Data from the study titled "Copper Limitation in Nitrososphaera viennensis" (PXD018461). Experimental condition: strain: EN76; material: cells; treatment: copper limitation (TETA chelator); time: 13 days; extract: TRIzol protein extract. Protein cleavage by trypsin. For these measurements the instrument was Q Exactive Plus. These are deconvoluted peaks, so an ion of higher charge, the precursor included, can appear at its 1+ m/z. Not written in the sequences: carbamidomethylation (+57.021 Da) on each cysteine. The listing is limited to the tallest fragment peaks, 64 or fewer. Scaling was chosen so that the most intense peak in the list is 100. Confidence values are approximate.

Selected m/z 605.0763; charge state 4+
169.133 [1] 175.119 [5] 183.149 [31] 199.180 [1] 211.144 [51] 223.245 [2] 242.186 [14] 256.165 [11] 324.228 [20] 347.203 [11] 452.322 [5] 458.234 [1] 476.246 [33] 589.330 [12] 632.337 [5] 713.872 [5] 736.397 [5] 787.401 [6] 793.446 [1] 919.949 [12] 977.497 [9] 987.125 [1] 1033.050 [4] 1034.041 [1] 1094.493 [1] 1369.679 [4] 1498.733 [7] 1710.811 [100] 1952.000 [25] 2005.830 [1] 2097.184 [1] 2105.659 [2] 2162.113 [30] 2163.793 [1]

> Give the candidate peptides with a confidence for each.
GVVPLLKPDEARNEYFIEATR
Match confidence: 99%
Not ruled out: none in contention

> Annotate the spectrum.
175.12 y1, 347.20 y3, 476.25 y4, 589.33 y5, 736.40 y6, 1369.68 y11, 1498.73 y12, 1710.81 y14, 919.95 y15++, 1952.00 y16, 1033.05 y17++, 2162.11 y18, 256.17 b3, 458.23 y4-H2O, 183.15 internal-PL-CO, 211.14 internal-PL, 242.19 internal-LK, 324.23 internal-PLL, 452.32 internal-PLLK

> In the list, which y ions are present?
y1, y3, y4, y5, y6, y11, y12, y14, y15, y16, y17 and y18.

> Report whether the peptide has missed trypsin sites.
n = 1; after R12.